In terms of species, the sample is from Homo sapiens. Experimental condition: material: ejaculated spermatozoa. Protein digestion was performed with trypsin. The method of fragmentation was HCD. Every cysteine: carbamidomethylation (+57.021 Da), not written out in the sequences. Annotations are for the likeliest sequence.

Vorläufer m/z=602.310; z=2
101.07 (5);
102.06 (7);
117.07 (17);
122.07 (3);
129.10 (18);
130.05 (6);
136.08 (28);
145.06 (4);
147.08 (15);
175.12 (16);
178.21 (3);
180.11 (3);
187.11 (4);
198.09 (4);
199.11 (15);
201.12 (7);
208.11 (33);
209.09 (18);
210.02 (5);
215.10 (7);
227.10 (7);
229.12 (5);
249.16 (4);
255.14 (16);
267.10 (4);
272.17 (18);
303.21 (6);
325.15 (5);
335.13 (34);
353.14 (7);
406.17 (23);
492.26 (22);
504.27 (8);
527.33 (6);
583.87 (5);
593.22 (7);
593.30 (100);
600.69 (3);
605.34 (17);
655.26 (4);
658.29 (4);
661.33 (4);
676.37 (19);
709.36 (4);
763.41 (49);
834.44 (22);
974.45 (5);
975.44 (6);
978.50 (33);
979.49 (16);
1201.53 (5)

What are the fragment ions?
y1 +R (175.12); y2 +P (272.17); y4 +GY (492.26); y5 +L (605.34); y6 +A (676.37); y7 +S (763.41); y8 +A (834.44); y10 +GS (978.50); b2-H2O (208.11); b2-NH3 (209.09); b4-NH3 (353.14); a1 (101.07); a3 (255.14); prec-H2O^2 (593.30); int(GS-CO) (117.07); int(GS) (145.06); imm Y (136.08)

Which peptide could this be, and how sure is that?
QPGSASALGYPR (confidence 99%)

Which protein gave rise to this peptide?
Protein SPATA31F1 (SPATA31F1, Q6ZU69), residues 1305 to 1316.

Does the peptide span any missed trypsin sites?
No site was missed.